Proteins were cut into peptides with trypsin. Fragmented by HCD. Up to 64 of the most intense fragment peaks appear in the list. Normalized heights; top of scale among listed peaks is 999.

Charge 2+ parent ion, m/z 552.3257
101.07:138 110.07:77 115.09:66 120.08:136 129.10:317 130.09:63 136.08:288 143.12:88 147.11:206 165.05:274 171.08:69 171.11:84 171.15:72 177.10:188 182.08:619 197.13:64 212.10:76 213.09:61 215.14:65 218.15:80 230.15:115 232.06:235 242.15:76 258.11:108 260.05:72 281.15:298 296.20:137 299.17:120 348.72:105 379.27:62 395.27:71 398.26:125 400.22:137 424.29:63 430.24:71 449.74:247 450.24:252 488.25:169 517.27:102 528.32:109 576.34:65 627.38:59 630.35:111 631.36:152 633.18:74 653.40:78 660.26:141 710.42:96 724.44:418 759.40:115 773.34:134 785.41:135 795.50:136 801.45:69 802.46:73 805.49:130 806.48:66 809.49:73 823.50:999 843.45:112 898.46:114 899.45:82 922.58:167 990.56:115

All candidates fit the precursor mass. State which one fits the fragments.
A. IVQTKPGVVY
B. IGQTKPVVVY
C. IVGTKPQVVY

(B)
Matches among the b and y ions: 6 for A, 12 for B and 6 for C.

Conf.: very strong, 99%
Peak annotations: Imm-Q = 101.07; Imm-Y = 136.08; a2 = 143.12; b2 = 171.11; y1 = 182.08; y2 = 281.15; internal-PVV = 296.20; b3 = 299.17; internal-PVVV = 395.27; b4 = 400.22; internal-KPVV = 424.29; b5 = 528.32; y5 = 576.34; b7 = 724.44; a8 = 795.50; y7 = 805.49; b8-NH3 = 806.48; b8 = 823.50; b9 = 922.58; y9 = 990.56